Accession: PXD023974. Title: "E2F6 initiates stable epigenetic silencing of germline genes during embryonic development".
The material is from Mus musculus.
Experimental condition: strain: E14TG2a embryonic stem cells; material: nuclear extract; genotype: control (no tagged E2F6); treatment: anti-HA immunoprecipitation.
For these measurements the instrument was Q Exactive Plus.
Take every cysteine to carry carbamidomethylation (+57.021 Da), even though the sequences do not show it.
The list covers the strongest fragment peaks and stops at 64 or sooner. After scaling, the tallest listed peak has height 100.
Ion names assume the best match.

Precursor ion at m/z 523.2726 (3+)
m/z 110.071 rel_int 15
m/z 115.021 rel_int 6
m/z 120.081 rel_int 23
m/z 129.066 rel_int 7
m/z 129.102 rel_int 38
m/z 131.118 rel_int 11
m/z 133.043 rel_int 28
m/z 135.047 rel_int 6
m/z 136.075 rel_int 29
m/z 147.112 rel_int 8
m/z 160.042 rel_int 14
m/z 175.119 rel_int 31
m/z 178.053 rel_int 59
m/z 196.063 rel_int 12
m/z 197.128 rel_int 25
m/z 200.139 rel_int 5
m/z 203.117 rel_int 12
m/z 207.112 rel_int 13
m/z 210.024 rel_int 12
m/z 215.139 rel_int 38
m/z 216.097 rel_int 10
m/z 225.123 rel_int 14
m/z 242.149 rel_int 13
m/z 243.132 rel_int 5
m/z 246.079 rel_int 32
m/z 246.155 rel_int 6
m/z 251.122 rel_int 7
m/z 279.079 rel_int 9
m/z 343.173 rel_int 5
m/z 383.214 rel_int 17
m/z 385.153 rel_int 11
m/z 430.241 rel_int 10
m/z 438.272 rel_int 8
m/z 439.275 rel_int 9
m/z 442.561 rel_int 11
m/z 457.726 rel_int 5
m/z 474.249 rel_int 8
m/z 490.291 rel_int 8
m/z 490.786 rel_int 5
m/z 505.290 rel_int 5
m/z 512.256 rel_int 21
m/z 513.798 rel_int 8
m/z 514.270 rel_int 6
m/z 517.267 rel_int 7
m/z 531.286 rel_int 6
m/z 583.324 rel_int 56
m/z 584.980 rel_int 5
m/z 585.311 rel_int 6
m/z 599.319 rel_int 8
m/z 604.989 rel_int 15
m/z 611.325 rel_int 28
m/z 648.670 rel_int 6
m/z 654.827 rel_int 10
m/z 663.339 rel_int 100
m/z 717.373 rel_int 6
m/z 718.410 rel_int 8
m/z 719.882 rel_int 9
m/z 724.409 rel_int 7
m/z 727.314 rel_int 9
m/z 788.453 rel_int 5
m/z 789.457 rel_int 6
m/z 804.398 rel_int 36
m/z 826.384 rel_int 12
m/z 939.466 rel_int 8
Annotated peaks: 175.119 (y1), 246.155 (y2), 383.214 (y3), 512.256 (y4), 611.325 (y5), 724.409 (y6), 490.291 (y8²⁺), 583.324 (y10²⁺), 663.339 (y11²⁺), 442.561 (y11³⁺), 719.882 (y12²⁺), 243.132 (b2), 654.827 (y11-NH3²⁺), 225.123 (b2-H2O), 385.153 (b3-H2O), 727.314 (b6-H2O), 826.384 (b7-H2O), 939.466 (b8-H2O), 215.139 (a2), 517.267 (prec-H2O³⁺), 343.173 (int(GER)), 110.071 (imm. H), 133.043 (imm. C(cam)), 490.786 (y8²⁺ M+1)
Assignment: ELCGERVIVEHAR (prob. 99%)
Calculated monoisotopic mass: 1566.7937 Da | Precursor error: +1.5 ppm | Backbone bonds with an ion: 10 of 12 | Source protein: Serine/arginine-rich splicing factor 6 (Srsf6, Q3TWW8) | Taxon: Mus musculus | Neutral mass: 1566.796 Da | Order not fixed by the main ion series: G4-E5, R6-V7